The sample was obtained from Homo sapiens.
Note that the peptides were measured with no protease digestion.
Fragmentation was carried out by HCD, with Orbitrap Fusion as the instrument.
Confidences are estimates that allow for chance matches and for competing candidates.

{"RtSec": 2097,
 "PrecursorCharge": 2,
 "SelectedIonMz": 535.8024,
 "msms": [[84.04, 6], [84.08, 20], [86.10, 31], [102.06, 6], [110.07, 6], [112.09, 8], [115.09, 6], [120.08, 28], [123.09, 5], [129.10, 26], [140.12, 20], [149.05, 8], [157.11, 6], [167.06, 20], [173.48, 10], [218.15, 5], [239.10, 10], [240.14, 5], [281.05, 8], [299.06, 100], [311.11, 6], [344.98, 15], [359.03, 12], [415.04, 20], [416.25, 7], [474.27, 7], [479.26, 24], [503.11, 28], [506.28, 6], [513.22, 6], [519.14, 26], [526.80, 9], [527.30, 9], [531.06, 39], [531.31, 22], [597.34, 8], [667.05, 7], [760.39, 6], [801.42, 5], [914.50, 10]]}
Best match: RPTLEGREL - probable
Modified residues: none
Calculated mass: 1069.5880 Da
Mass error: +2.1 ppm
Intensity explained: 16%
Backbone bonds with an ion: 2 of 8
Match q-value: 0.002
Neutral mass: 1069.590 Da
Order taken from the database: P2-E5, G6-L9
Matched peaks:
* 84.04 = imm E-H2O
* 86.10 = imm L/I
* 102.06 = imm E
* 112.09 = imm R-NH3
* 474.27 = y4
* 526.80 = precursor-H2O^2
* 527.30 = precursor-NH3^2
* 597.34 = b5
* 914.50 = y8